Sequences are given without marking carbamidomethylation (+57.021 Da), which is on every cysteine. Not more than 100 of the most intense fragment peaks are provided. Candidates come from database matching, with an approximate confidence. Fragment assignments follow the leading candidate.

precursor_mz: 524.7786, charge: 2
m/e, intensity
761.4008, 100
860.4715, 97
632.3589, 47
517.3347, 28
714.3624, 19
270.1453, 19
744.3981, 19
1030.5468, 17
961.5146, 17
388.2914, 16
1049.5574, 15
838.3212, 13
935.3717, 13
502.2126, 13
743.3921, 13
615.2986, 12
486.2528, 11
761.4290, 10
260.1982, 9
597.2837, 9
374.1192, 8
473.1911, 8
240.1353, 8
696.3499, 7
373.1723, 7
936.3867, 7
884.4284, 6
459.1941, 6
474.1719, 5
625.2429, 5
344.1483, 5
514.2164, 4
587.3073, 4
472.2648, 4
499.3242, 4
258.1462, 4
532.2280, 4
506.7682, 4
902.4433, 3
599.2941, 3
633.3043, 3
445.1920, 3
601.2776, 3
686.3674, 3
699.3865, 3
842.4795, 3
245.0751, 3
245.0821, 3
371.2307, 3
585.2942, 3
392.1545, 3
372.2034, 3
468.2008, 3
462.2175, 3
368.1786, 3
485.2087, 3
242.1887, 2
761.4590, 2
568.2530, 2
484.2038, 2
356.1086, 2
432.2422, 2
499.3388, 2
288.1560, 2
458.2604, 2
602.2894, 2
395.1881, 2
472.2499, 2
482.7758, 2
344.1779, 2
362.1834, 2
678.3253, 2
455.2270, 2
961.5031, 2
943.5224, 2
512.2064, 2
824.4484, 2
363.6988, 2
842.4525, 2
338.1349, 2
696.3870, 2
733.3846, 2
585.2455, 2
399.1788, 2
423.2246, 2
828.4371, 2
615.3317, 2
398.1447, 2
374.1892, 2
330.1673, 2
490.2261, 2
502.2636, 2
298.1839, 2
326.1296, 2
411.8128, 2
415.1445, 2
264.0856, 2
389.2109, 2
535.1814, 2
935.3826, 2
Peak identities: 240.14 = EK-H2O internal, 245.08 = ED internal, 258.15 = EK internal, 260.20 = y(2)+, 270.15 = b(3)-H2O+, 288.16 = b(3)+, 330.17 = TVE internal, 356.11 = EDE-H2O internal, 371.23 = EKL internal, 372.20 = y(6)-H2O++, 373.17 = DEK internal, 374.12 = EDE internal, 388.29 = y(3)+, 395.19 = b(7)++, 445.19 = TVED internal, 472.26 = y(8)-H2O++, 473.19 = VEDE internal, 486.25 = DEKL internal, 499.32 = y(4)-H2O+, 502.21 = EDEK internal, 514.22 = b(5)-H2O+, 517.33 = y(4)+, 532.23 = b(5)+, 615.33 = y(5)-NH3+, 632.36 = y(5)+, 743.39 = y(6)-H2O+, 761.40 = y(6)+, 842.45 = y(7)-H2O+, 860.47 = y(7)+, 884.43 = b(8)-H2O+, 902.44 = b(8)+, 943.52 = y(8)-H2O+, 961.51 = y(8)+
Candidate peptides:
1. STVEDEKLK	secure, 99%
Mods: none
Calculated monoisotopic mass: 1047.5448 Da
Matched intensity: 62%
Bond coverage: 8 of 8
Observed mass: 1047.543 Da

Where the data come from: Recorded for this sample: extract: PBS wash with protease inhibitors. Proteolysis: trypsin. The data come from timsTOF Pro.